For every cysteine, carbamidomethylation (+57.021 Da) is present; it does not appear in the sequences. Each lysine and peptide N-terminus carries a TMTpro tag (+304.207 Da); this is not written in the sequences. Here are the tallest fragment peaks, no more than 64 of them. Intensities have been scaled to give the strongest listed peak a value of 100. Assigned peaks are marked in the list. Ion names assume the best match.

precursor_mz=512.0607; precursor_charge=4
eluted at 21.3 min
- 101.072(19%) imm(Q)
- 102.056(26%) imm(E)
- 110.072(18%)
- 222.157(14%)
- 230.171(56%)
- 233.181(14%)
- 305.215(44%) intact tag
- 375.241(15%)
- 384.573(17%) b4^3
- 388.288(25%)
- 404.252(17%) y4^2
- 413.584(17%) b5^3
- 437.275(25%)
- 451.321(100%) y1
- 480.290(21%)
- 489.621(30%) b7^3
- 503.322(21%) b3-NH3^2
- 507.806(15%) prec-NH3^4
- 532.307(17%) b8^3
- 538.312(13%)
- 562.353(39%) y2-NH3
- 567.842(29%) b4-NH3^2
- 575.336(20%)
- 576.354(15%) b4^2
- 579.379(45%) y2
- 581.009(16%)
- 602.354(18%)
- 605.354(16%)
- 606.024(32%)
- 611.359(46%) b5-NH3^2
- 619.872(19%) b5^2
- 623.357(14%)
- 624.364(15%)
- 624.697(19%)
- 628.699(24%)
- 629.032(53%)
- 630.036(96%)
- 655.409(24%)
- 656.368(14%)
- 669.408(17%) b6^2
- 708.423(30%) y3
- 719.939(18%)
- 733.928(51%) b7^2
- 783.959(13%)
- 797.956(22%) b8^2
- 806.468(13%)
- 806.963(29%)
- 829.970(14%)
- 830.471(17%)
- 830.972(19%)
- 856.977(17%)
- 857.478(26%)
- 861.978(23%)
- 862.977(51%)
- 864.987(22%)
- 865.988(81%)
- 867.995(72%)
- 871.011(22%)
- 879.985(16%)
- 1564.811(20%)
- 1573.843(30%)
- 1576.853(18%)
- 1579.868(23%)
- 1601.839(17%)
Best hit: KREESVEQK, probability 0.95
Modified residues: only the fixed ones | Precursor error: +1.9 ppm | Intensity explained: 36% | Taxon: Homo sapiens | Precursor neutral mass: 2044.214 Da

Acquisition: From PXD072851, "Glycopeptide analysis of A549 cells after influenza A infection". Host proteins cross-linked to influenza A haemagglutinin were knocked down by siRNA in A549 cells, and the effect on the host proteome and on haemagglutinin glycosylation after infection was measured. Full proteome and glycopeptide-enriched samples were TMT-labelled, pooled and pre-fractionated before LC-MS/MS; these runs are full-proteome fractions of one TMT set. Cells lysed in strong lysis buffer, trypsin digestion, TMT labelling, glycopeptide enrichment with phenylboronic acid beads (glyco proteome), off-line pre-fractionation, nano-LC-MS/MS on Orbitrap (Q Exactive Plus / Exploris 480). Sample details: organism: Homo sapiens; influenza A virus; strain: A549; material: cells; fraction: F14. Cleavage enzyme: trypsin. MS2 fragmentation method: HCD.